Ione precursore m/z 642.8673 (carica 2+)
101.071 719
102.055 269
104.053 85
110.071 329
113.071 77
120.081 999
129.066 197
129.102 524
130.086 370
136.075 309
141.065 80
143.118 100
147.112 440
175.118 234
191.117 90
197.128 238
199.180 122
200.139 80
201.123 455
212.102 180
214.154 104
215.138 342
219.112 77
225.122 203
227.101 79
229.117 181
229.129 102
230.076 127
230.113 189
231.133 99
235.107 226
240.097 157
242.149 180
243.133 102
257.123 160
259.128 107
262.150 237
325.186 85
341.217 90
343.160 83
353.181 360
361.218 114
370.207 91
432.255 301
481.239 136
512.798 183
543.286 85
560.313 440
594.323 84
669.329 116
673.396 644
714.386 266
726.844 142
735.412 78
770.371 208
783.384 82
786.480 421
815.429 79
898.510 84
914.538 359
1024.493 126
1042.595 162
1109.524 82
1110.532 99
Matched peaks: y_1+ +R at 175.118; y_2+ +S at 262.150; y_3+ +V at 361.218; y_4+ +A at 432.255; y_5+ +Q at 560.313; y_6+ +L at 673.396; y_7+ +L at 786.480; y_8+ +Q at 914.538; y_9+ +Q at 1042.595; b_2+ +EL at 243.133; y_5-NH3+ at 543.286; y_9-H2O++ at 512.798; b_2-H2O+ at 225.122; b_3-H2O+ at 353.181; b_4-H2O+ at 481.239; b_5-H2O+ at 594.323; a_1+ at 102.055; a_2+ at 215.138; internal-LQQ at 370.207; imm(Q) at 101.071
Proposed peptide: ELQQLLQAVSR (99%)
Monoisotopic mass: 1283.7197 Da | Mass error: +0.2 ppm | Share of listed intensity explained: 40% | Bond coverage: 9 of 10 | Observed mass: 1283.720 Da

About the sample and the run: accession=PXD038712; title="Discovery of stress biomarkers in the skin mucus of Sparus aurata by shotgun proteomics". Organism(s): Sparus aurata. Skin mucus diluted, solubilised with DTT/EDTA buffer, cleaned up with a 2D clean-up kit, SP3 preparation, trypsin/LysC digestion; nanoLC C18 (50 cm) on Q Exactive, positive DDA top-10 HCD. Sample details: material: skin mucus; treatment: repeated net-handling. Protein cleavage by trypsin. MS used: Q Exactive.